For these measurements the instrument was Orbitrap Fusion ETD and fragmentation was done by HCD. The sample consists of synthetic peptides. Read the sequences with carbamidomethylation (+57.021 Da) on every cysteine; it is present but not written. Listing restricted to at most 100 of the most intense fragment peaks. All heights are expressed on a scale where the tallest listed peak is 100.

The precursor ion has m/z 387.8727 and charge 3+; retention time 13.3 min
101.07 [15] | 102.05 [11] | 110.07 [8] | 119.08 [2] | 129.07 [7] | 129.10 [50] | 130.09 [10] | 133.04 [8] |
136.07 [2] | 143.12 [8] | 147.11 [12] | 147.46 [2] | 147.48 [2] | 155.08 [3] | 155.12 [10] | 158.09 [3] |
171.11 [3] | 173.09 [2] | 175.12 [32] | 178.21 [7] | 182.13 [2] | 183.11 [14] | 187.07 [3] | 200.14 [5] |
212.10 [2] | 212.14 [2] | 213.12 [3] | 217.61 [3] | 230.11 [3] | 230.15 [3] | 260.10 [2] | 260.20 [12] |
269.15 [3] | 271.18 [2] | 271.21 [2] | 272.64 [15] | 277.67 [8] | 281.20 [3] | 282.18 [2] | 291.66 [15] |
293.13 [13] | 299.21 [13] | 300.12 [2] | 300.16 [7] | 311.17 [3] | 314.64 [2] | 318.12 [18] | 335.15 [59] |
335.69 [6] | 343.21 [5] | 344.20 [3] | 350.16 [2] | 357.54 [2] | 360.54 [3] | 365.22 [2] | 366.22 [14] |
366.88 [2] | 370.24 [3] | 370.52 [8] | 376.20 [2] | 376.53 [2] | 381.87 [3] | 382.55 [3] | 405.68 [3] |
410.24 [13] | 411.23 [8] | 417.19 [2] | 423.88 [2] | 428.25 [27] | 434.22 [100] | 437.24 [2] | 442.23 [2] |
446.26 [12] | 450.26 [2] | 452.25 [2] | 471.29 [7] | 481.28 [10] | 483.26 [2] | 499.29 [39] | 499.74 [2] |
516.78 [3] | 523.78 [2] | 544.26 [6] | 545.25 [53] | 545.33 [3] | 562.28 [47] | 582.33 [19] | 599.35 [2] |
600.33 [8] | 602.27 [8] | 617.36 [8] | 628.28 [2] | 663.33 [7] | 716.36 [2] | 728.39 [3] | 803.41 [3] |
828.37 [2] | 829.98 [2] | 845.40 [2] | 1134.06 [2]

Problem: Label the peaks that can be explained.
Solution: 101.07 = immonium Q, 102.05 = immonium E, 133.04 = immonium C(cam), 143.12 = internal AV-CO, 155.08 = internal AT-H2O, 158.09 = y1-NH3, 171.11 = internal AV, 173.09 = internal AT, 175.12 = y1, 182.13 = b2-H2O, 183.11 = b2-NH3, 200.14 = b2, 212.10 = internal TQ-H2O, 217.61 = y3^2+, 230.11 = internal TQ, 260.10 = internal VC, 271.21 = a3, 281.20 = b3-H2O, 282.18 = b3-NH3, 291.66 = b6-H2O^2+, 299.21 = b3, 300.16 = internal AVE, 318.12 = y2-NH3, 335.15 = y2, 410.24 = b4-H2O, 411.23 = b4-NH3, 417.19 = y3-NH3, 428.25 = b4, 434.22 = y3, 471.29 = a5, 481.28 = b5-H2O, 499.29 = b5, 544.26 = y4-H2O, 545.25 = y4-NH3, 562.28 = y4, 582.33 = b6-H2O, 600.33 = b6, 663.33 = y5, 716.36 = y6-H2O, 728.39 = b7

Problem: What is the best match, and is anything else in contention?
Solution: KAVEATQVCR 99%

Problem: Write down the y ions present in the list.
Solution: y1, y2, y3, y4 and y5.

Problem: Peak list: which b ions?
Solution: b2, b3, b4, b5, b6 and b7.